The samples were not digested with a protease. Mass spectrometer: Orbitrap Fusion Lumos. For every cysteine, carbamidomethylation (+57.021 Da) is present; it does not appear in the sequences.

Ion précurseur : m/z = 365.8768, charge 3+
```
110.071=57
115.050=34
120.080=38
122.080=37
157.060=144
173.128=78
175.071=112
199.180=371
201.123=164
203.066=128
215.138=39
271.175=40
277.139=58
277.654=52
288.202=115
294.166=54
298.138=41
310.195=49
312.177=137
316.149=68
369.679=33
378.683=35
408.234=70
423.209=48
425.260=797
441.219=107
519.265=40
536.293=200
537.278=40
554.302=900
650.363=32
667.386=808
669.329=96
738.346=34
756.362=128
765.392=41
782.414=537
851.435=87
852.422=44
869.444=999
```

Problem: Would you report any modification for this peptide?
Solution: No, none to report.

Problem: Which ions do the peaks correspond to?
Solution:
imm H	110.07
int(IS-CO)	173.13
int(SD-CO)	175.07
a2	199.18
int(IS)	201.12
int(SD)	203.07
y2-NH3	271.18
y4 2+	277.65
y2	288.20
int(HR)	294.17
int(ISD-H2O)	298.14
int(ISD)	316.15
y3-NH3	408.23
int(EHR)	423.21
y3	425.26
y4-H2O	536.29
y4-NH3	537.28
y4	554.30
y5-NH3	650.36
y5	667.39
y6-NH3	765.39
y6	782.41
y7-H2O	851.44
y7-NH3	852.42
y7	869.44

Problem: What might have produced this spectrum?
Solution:
1. LISDLEHRL (0.99)

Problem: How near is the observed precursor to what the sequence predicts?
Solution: That is an error of +0.1 ppm, since the calculated m/z is 365.8767.

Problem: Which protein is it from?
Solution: Tripartite motif-containing protein 5 (TRIM5, Q9C035, Homo sapiens), residues 231 to 239.